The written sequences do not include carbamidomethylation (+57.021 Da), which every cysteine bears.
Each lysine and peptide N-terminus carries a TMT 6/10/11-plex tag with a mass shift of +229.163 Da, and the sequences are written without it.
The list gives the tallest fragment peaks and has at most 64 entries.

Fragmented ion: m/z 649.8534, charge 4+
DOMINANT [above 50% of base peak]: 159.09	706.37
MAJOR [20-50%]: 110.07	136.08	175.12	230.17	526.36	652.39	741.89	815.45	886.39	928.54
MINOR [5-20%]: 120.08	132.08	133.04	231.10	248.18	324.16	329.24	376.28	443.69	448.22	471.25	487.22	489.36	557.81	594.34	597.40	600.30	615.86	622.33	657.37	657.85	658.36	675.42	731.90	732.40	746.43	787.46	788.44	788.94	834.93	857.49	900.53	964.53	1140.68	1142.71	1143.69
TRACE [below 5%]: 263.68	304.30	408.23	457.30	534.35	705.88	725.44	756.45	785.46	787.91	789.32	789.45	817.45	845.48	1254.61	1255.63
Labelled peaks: 175.12 = y1 +R; 448.22 = y4 +ASD; 886.39 = y8; 622.33 = y9 2+ +K; 657.85 = y10 2+ +A; 706.37 = y11 2+ +P; 471.25 = y11 3+; 741.89 = y12 2+ +A; 834.93 = y13 2+ +W; 329.24 = b1 +V; 652.39 = b4 +PPE; 815.45 = b5 +Y; 928.54 = b6 +L; 787.46 = a5; 900.53 = a6; 324.16 = internal PPE; 487.22 = internal PPEY; 526.36 = internal PAK; 597.40 = internal APAK; 600.30 = internal PPEYL; 136.08 = immonium Y; 159.09 = immonium W; 230.17 = whole tag
Interpretation: VPPEYLWAPAKPPEDASDR [confident, 99%]
Modified residues: only the fixed ones
Explained intensity: 65%
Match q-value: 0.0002
Observed mass: 2595.384 Da
Residues whose order the peaks leave open: P2-E4, P12-D15, A16-D18

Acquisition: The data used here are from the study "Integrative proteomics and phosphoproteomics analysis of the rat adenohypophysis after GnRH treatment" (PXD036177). Species: Rattus norvegicus. Recorded for this sample: material: adenohypophysis; multiplexed conditions: negative control and GnRH (gonadorelin) treated. Enzymatic digestion was performed using trypsin. Fragmentation was carried out by HCD, with Q Exactive HF as the instrument.